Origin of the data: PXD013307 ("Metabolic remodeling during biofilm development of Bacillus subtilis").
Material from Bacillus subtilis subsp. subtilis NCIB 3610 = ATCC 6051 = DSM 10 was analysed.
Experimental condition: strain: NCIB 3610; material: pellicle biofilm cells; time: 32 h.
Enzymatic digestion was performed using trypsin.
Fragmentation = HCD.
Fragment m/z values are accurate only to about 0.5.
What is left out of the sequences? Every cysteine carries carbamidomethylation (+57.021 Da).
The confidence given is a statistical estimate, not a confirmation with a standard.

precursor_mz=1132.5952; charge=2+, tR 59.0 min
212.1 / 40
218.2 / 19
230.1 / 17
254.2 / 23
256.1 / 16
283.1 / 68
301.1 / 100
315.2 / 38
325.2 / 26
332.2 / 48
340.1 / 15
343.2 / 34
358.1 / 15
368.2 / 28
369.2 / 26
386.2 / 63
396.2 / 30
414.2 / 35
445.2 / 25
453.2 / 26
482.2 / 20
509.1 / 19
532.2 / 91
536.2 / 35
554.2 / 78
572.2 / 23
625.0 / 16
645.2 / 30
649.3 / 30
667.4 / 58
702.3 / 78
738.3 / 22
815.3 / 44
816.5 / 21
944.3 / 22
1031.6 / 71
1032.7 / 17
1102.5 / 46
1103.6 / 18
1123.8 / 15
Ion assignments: {"y2": 218.2, "y3": 332.2, "y4": 445.2, "y5": 532.2, "y6": 645.2, "y7": 702.3, "y8": 815.3, "y10": 1031.6, "y11": 1102.5, "b3": 230.1, "b4": 301.1, "b5": 414.2, "b7": 572.2, "b3-H2O": 212.1, "b4-H2O": 283.1, "b5-H2O": 396.2, "b6-H2O": 453.2, "b7-H2O": 554.2, "b8-H2O": 667.4, "b9-H2O": 738.3, "parent-H2O^2": 1123.8, "y8 13C": 816.5, "y10 13C": 1032.7, "y11 13C": 1103.6}
Proposed sequence: AGTAIGTIANEYASELGLSINAK
How sure: very high
Modifications: none | Molecular formula: C98H162N26O35 | Theoretical neutral mass: 2263.1696 Da | Explained intensity: 70% | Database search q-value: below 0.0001 | Protein's organism: Bacillus subtilis | Measured neutral mass: 2263.176 Da